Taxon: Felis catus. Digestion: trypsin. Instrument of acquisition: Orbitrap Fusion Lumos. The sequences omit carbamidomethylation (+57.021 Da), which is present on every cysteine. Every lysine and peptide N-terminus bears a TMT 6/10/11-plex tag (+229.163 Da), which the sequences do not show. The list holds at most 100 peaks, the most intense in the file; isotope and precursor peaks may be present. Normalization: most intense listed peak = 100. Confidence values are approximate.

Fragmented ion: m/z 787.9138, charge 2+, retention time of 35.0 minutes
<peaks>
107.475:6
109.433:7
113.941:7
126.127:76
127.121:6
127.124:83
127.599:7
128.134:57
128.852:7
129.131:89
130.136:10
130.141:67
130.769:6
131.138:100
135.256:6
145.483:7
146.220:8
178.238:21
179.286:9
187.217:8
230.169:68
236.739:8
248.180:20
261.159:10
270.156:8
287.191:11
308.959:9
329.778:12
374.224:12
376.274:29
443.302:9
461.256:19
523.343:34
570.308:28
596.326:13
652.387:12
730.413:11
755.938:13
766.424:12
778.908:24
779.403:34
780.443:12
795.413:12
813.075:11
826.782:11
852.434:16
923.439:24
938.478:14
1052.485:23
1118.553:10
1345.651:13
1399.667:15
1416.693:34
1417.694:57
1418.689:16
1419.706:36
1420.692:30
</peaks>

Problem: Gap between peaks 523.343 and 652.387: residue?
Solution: The distance between the peaks is 129.044, which fits the residue mass of glutamate (E), 129.043.

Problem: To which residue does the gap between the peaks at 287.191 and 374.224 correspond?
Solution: The separation is 87.033, consistent with serine (S) at residue mass 87.032.

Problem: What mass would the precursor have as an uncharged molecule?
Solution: 1573.813 Da, found by subtracting 1.00728 from the m/z and multiplying the difference by 2.

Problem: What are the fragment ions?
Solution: 376.274 [y1], 523.343 [y2], 652.387 [y3], 780.443 [y4], 287.191 [b1], 374.224 [b2], 461.256 [b3], 923.439 [b7], 1052.485 [b8], 778.908 [precursor-18^2], 779.403 [precursor-17^2], 230.169 [tag ion], 126.127 [tag reporter], 127.121 [tag reporter], 127.124 [tag reporter], 128.134 [tag reporter], 129.131 [tag reporter], 130.136 [tag reporter], 130.141 [tag reporter], 131.138 [tag reporter]

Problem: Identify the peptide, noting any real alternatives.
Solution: {"GSSYGNQEFK": "99%"}

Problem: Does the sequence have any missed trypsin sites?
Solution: No site was missed.

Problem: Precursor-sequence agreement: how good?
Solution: Calculated m/z 787.9144 implies an error of -0.7 ppm.

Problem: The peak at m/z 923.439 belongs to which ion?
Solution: The peak at m/z 923.439 comes from b7, that is, the first 7 residues (GSSYGNQ), charge 1+.